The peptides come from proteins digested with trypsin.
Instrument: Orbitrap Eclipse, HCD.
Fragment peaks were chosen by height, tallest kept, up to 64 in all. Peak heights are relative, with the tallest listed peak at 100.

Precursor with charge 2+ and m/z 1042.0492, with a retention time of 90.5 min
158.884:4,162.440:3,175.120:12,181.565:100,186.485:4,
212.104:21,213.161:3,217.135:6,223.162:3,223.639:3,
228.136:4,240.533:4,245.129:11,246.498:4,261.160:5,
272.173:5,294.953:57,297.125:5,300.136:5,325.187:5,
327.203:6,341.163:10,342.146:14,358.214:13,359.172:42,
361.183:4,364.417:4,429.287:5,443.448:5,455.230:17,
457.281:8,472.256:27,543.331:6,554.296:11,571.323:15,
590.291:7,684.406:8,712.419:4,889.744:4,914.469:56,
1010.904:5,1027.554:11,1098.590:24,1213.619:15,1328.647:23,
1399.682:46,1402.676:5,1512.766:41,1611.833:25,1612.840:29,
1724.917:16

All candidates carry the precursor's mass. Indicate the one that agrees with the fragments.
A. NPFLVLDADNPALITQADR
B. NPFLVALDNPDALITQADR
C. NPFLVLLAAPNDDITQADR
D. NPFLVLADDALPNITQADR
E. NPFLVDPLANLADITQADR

Select D (NPFLVLADDALPNITQADR). The b and y ion matches total 14 for A, 12 for B, 12 for C, 17 for D and 10 for E.

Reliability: confident
Marked peaks: {"175.12": "y1", "212.10": "b2", "213.16": "LV internal", "217.14": "PF-CO internal", "228.14": "NI internal", "245.13": "PF internal", "261.16": "FL internal", "325.19": "LPN internal", "341.16": "b3-H2O", "342.15": "b3-NH3", "358.21": "PFL internal", "359.17": "b3", "361.18": "y3", "455.23": "b4-NH3", "457.28": "PFLV internal", "472.26": "b4", "543.33": "a5", "554.30": "b5-NH3", "571.32": "b5", "590.29": "y5", "684.41": "b6", "914.47": "y8", "1027.55": "y9", "1098.59": "y10", "1213.62": "y11", "1328.65": "y12", "1399.68": "y13", "1512.77": "y14", "1611.83": "y15", "1612.84": "y15 isotope", "1724.92": "y16"}